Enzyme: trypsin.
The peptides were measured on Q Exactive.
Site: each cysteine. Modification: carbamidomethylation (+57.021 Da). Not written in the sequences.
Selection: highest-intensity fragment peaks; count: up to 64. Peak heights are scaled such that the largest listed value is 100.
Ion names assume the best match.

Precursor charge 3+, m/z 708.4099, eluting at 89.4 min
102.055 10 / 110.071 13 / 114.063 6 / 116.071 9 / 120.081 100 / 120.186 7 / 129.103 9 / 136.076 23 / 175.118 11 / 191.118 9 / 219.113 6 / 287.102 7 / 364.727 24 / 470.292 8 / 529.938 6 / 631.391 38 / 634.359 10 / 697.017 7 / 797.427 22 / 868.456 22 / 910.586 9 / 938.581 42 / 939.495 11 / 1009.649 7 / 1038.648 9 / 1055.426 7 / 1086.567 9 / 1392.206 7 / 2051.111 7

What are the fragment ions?
immonium F at 120.081; immonium Y at 136.076; y1 at 175.118; int FA-CO at 191.118; int FA at 219.113; b6 2+ at 364.727; b5 at 631.391; y5 at 634.359; y6 at 797.427; y7 at 868.456; a8 at 910.586; b8 at 938.581; y8 at 939.495; y9 at 1086.567

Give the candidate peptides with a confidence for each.
* IRFTLPPLVFAAYQLAFR [99%]

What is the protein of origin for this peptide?
Vacuolar protein sorting-associated protein 35 (Vps35, Q9EQH3), residues 525 to 542.

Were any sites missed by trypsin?
The chain stayed uncut after R2, which makes 1.

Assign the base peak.
m/z 120.081 is assigned as immonium F, that is, the immonium ion of phenylalanine.

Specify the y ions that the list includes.
y1, y5, y6, y7, y8 and y9.